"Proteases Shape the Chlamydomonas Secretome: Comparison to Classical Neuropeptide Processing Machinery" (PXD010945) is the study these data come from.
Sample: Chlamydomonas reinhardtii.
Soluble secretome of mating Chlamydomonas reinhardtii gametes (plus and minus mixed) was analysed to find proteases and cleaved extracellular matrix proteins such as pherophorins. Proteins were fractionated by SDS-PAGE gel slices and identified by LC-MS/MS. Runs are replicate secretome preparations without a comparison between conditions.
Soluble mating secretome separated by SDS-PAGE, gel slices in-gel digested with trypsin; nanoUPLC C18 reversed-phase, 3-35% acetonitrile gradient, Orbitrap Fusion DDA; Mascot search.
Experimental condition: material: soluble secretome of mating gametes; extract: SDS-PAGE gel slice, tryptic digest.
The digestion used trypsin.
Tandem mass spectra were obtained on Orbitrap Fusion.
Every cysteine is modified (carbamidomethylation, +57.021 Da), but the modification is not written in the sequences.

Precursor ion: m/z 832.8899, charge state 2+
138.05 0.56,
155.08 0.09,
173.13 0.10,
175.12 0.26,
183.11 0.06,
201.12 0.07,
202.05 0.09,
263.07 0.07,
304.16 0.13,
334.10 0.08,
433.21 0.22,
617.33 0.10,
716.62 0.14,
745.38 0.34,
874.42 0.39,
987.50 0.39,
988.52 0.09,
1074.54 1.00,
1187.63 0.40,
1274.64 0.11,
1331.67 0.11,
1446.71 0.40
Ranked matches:
- AM[+15.9949]DGSLSLEQALEER	99%
Elemental formula: C67H113N19O28S
Backbone bonds with an ion: 12 of 14
Taxon: Chlamydomonas reinhardtii
Order not shown by the fragments: A1-M2, A11-L12
Peak identities:
ion	m/z
b2-CH4SO	155.08
SL-CO internal	173.13
y1	175.12
SL-H2O internal	183.11
SL internal	201.12
M[+15.9949]D internal	263.07
y2	304.16
b3	334.10
y3	433.21
y5	617.33
y6	745.38
y7	874.42
y8	987.50
y9	1074.54
y10	1187.63
y11	1274.64
y12	1331.67
y13	1446.71